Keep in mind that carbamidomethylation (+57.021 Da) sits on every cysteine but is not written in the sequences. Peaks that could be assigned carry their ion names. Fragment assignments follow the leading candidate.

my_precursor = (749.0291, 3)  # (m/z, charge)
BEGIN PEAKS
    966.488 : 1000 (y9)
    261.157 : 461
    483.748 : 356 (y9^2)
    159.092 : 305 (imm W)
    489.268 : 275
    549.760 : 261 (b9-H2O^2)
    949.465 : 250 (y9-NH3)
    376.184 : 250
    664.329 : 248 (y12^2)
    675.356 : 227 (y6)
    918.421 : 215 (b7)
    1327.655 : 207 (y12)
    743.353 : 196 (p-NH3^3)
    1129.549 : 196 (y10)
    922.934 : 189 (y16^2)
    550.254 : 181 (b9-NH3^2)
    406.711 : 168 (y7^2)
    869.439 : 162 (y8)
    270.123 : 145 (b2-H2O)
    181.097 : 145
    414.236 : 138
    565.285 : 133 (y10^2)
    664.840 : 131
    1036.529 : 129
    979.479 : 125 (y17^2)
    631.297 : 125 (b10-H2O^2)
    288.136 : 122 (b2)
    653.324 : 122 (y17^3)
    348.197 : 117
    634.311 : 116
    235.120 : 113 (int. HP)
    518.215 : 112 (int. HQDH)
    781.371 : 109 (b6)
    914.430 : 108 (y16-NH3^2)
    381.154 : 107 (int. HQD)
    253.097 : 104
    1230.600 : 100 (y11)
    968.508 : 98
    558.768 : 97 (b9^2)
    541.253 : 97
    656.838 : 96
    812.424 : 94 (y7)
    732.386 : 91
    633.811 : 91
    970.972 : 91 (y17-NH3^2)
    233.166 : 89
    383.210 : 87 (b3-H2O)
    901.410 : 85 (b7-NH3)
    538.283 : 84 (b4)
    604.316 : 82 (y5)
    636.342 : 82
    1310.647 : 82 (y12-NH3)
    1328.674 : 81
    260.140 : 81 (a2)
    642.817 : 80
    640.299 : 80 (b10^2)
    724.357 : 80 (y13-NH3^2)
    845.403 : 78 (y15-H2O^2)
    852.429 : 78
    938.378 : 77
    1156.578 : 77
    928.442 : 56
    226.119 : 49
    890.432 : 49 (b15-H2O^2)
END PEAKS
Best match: WTIHQDHPTYPGHARPFAN
Confidence: near certain, 99%
PTMs: none
Theoretical neutral mass: 2244.0613 Da
Mass error: +1.8 ppm
Share of listed intensity explained: 69%
Bond coverage: 12 of 18
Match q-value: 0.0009
Precursor neutral mass: 2244.065 Da

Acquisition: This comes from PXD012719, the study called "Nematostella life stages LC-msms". Sample from Nematostella vectensis. The proteins had been digested by trypsin. The fragmentation method was HCD, and the measurements were made on Q Exactive.